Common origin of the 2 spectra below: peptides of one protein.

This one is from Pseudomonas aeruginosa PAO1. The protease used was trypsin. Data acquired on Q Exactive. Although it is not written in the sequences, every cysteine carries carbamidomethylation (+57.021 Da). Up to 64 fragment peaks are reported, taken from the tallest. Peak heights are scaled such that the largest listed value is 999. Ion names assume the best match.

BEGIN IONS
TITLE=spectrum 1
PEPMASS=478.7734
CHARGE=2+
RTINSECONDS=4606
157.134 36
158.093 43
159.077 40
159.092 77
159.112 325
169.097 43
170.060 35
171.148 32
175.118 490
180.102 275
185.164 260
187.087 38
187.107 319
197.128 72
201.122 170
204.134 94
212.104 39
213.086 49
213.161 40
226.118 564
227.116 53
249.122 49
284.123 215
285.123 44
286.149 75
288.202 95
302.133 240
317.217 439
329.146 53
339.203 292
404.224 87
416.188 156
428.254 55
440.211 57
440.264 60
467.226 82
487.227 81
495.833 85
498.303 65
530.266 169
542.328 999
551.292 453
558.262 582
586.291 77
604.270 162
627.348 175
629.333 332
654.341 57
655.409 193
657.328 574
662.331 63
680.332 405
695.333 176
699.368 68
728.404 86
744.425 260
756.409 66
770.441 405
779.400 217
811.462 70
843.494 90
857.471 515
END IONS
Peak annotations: 204.13 y2; 317.22 y3; 542.33 y5; 655.41 y6; 770.44 y7; 857.47 y8; 187.11 b2; 302.13 b3; 169.10 b2-H2O; 284.12 b3-H2O; 159.11 a2; 339.20 LPQ internal
Candidates: {"VSDLPQLGK": "99%"}

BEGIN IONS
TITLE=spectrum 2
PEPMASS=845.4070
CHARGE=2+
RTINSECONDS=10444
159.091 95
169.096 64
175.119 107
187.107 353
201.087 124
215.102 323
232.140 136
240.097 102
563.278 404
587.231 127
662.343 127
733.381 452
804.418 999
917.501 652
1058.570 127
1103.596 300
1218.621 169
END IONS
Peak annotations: 175.12 y1; 232.14 y2; 563.28 y5; 662.34 y6; 733.38 y7; 804.42 y8; 917.50 y9; 1103.60 y10; 1218.62 y11; 215.10 b2; 587.23 b5; 187.11 a2; 159.09 Imm-W
Candidates: {"DVEQDWLAAVTTEGR": "99%"}

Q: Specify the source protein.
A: DNA topoisomerase 4 subunit A (parC, Q9HUK1).

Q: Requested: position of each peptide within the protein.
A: DVEQDWLAAVTTEGR (645-659), VSDLPQLGK (665-673).

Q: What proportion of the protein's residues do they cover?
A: In residues: 24 of 754, or 3%.